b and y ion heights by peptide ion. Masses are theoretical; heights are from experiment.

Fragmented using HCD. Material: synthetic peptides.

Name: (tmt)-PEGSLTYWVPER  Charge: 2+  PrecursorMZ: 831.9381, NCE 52
175.119 999 y_1
304.162 50 y_2
327.223 20 b_1
401.214 290 y_3
456.266 300 b_2
500.283 40 y_4
513.287 260 b_3
600.319 579 b_4
713.403 230 b_5
814.451 130 b_6

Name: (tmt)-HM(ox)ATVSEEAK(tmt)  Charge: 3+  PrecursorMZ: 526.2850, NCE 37
184.118 29 b_1 2+
224.160 43 y_2 2+
257.636 579 b_2 2+
288.681 43 y_3 2+
293.154 536 b_3 2+
343.678 449 b_4 2+
367.229 376 b_1
376.276 724 y_1
393.212 72 b_5 2+
436.729 101 b_6 2+
447.313 999 y_2
501.250 29 b_7 2+
514.265 130 b_2
565.771 14 b_8 2+
576.355 753 y_3
585.302 203 b_3
686.349 362 b_4
705.398 348 y_4
785.418 159 b_5
792.430 825 y_5
872.450 58 b_6
891.498 116 y_6
1001.492 43 b_7

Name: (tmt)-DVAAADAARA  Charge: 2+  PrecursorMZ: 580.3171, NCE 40
246.156 40 y_2
317.193 250 y_3
345.197 10 b_1
388.230 999 y_4
503.257 40 y_5
515.303 230 b_3
535.793 140 b_9 2+
574.294 60 y_6
586.340 310 b_4
645.331 100 y_7
657.377 170 b_5
772.404 839 b_6
843.441 210 b_7
914.478 80 b_8

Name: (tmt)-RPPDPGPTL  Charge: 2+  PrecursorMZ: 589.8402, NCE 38
233.150 20 y_2
330.202 90 y_3
348.206 999 b_4 2+
386.271 90 b_1
387.224 30 y_4
396.732 10 b_5 2+
425.243 30 b_6 2+
473.769 30 b_7 2+
484.277 210 y_5
524.293 30 b_8 2+
695.404 250 b_4
793.409 20 y_8
849.478 20 b_6

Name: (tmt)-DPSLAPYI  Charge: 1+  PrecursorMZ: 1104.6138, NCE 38
295.165 80 y_2
345.197 999 b_1
392.218 110 y_3
442.250 80 b_2
463.255 20 y_4
529.282 609 b_3
642.366 689 b_4
713.403 360 b_5
810.456 20 b_6
973.519 10 b_7

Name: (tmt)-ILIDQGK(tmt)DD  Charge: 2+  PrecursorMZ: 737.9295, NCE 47
343.254 999 b_1
456.338 549 b_2
569.422 120 b_3
606.330 50 y_3
663.351 120 y_4
684.449 270 b_4
791.410 110 y_5
812.508 30 b_5
906.437 90 y_6
1019.521 30 y_7
1132.605 20 y_8

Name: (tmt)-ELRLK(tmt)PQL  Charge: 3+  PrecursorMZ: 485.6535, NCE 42
132.102 240 y_1
260.160 240 y_2
314.703 500 b_3 2+
357.213 699 y_3
359.213 999 b_1
371.245 80 b_4 2+
472.297 500 b_2
492.332 500 y_6 2+
548.874 559 y_7 2+
549.874 120 b_5 2+
598.400 120 b_6 2+
628.398 100 b_3
714.471 180 y_4
741.482 440 b_4
827.555 80 y_5

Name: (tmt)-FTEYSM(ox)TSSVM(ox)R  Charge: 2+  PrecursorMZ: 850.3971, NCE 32
175.119 699 y_1
322.154 30 y_2
377.239 999 b_1
421.223 40 y_3
478.286 420 b_2
508.255 90 y_4
595.287 290 y_5
607.329 869 b_3
696.334 110 y_6
770.392 529 b_4
857.424 420 b_5
930.402 50 y_8
1004.460 140 b_6
1093.465 80 y_9
1105.507 100 b_7
1192.539 80 b_8
1222.508 30 y_10
1279.571 130 b_9
1323.556 80 y_11
1378.640 110 b_10

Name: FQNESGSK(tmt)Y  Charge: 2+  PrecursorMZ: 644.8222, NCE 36
182.081 30 y_1
276.134 470 b_2
390.177 90 b_3
519.220 20 b_4
539.339 230 y_2
626.371 260 y_3
683.393 649 y_4
770.425 999 y_5
899.467 340 y_6
1013.510 819 y_7

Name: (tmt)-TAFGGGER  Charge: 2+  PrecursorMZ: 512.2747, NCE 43
175.119 999 y_1
331.218 400 b_1
361.183 50 y_3
402.255 589 b_2
418.204 80 y_4
475.226 160 y_5
549.323 270 b_3
606.345 240 b_4
622.294 210 y_6
663.366 270 b_5
693.331 270 y_7
720.388 350 b_6
849.430 210 b_7

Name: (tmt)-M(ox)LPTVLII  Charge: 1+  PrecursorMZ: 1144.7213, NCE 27
377.206 230 b_1
490.290 739 b_2
587.342 30 b_3
655.439 160 y_6
688.390 160 b_4
768.523 100 y_7
787.459 719 b_5
900.543 919 b_6
1013.627 999 b_7

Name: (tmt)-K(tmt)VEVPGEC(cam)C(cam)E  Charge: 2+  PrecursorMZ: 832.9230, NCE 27
308.091 230 y_2
468.122 220 y_3
506.334 80 b_5 2+
534.845 60 b_6 2+
587.428 140 b_1
597.164 10 y_4
599.366 260 b_7 2+
654.186 10 y_5
679.381 230 b_8 2+
686.497 90 b_2
751.239 999 y_6
759.396 210 b_9 2+
815.539 549 b_3
850.307 90 y_7
914.608 789 b_4
1068.682 40 b_6
1197.724 100 b_7
1357.755 40 b_8

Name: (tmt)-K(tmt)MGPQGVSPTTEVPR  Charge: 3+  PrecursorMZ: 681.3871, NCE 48
175.119 700 y_1
272.172 793 y_2
294.218 422 b_1 2+
359.738 299 b_2 2+
371.240 474 y_3
388.249 639 b_3 2+
436.775 93 b_4 2+
500.283 206 y_4
500.804 711 b_5 2+
529.315 999 b_6 2+
578.849 340 b_7 2+
587.428 391 b_1
601.330 196 y_5
622.365 309 b_8 2+
702.378 175 y_6
718.469 155 b_2
775.490 144 b_3
799.431 258 y_7
886.463 196 y_8
1000.601 82 b_5
1042.553 103 y_10
1057.623 72 b_6